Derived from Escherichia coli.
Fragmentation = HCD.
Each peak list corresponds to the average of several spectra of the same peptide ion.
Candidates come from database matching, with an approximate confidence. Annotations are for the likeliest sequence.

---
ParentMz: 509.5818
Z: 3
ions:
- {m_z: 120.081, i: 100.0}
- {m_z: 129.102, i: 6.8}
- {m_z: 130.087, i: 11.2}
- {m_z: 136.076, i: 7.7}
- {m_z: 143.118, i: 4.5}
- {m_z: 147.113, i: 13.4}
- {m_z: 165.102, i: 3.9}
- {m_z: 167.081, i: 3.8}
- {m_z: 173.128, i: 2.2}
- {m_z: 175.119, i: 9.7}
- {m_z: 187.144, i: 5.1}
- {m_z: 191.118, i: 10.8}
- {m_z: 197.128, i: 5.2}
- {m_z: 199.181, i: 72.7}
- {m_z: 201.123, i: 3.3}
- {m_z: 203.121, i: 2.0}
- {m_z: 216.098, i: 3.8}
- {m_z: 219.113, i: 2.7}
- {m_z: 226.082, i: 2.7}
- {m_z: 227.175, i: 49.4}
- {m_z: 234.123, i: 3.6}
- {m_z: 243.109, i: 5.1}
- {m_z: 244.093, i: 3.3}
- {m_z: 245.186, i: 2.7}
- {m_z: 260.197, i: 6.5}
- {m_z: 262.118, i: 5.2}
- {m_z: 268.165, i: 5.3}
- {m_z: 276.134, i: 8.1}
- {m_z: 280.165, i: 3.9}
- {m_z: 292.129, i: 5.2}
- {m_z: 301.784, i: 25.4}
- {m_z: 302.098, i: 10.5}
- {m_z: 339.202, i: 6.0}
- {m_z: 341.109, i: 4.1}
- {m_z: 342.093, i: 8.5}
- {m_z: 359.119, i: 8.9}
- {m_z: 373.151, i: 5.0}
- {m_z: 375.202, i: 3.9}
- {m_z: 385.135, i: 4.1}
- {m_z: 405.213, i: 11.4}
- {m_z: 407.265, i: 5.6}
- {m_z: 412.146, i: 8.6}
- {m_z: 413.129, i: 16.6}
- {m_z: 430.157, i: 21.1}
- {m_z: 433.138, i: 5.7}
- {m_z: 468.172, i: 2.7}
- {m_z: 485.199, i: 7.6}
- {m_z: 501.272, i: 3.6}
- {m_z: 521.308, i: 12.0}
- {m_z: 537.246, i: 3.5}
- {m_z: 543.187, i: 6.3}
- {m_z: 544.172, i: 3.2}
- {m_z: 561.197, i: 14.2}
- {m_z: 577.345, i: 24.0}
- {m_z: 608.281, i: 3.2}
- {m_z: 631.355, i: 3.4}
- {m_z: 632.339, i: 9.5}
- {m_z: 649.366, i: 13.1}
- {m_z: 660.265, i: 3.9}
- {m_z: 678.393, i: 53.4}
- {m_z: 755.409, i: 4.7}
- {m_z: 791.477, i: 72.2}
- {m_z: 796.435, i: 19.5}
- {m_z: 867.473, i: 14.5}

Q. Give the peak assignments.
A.
* 147.11 = y1+ +K
* 260.20 = y2+ +I
* 407.27 = y3+ +F
* 521.31 = y4+ +N
* 649.37 = y5+ +Q
* 796.44 = y6+ +F
* 867.47 = y7+ +A
* 244.09 = b2+ +QD
* 359.12 = b3+ +D
* 430.16 = b4+ +A
* 561.20 = b5+ +M
* 660.27 = b6+ +V
* 129.10 = y1-H2O+
* 130.09 = y1-NH3+
* 632.34 = y5-NH3+
* 226.08 = b2-H2O+
* 341.11 = b3-H2O+
* 342.09 = b3-NH3+
* 412.15 = b4-H2O+
* 413.13 = b4-NH3+
* 543.19 = b5-H2O+
* 544.17 = b5-NH3+
* 216.10 = a2+
* 302.10 = internal DDA
* 375.20 = internal NFI
* 433.14 = internal DDAM
* 537.25 = internal FQNF
* 120.08 = imm(F)

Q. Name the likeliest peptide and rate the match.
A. QDDAMVAFQNFIK
Match confidence: 99%
Could also be: none found

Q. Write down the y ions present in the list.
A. y1, y2, y3, y4, y5, y6 and y7.

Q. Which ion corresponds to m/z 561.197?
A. m/z 561.197 is b5+: the first 5 residues (QDDAM), charge 1+.

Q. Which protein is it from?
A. Cell division coordinator CpoB (cpoB, P45955), residues 159 to 171.

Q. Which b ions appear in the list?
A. b2, b3, b4, b5 and b6.